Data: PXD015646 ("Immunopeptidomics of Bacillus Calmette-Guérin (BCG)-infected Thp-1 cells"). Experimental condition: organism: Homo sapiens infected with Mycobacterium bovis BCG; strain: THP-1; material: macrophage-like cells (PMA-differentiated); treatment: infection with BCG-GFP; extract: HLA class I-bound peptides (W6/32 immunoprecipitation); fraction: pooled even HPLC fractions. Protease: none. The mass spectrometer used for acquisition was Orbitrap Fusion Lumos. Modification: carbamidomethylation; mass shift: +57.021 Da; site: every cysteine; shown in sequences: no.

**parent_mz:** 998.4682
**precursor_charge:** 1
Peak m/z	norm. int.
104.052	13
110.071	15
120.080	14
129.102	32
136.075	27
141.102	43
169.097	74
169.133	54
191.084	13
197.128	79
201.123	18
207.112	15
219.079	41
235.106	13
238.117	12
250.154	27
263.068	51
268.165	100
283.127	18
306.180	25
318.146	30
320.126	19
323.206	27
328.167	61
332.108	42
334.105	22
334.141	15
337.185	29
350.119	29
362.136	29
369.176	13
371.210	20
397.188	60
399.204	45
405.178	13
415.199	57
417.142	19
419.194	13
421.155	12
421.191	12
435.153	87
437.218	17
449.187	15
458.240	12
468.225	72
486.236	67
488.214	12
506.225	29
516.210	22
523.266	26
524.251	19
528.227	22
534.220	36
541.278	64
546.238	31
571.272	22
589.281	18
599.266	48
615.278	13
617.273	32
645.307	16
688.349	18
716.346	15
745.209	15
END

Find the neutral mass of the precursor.
997.461 Da, which is the difference m/z − 1.00728 multiplied by 1.

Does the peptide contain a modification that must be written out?
No, nothing to report.

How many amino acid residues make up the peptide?
9 residues long.

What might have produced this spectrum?
APVMSMVTY (confidence 99%)

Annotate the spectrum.
- 104.052: immonium M
- 136.075: immonium Y
- 141.102: a2
- 169.097: b2
- 268.165: b3
- 283.127: y2
- 318.146: int(VMS)
- 328.167: int(PVM)
- 332.108: int(MSM-H2O)
- 350.119: int(MSM)
- 371.210: a4
- 399.204: b4
- 415.199: int(PVMS)
- 419.194: int(SMVT)
- 449.187: int(VMSM)
- 458.240: a5
- 468.225: b5-H2O
- 486.236: b5
- 546.238: int(PVMSM)
- 589.281: a6
- 599.266: b6-H2O
- 617.273: b6
- 645.307: int(PVMSMV)
- 688.349: a7
- 716.346: b7

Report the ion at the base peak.
At m/z 268.165: b3, corresponding to the first 3 residues (APV), charge 1+.

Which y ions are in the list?
y2.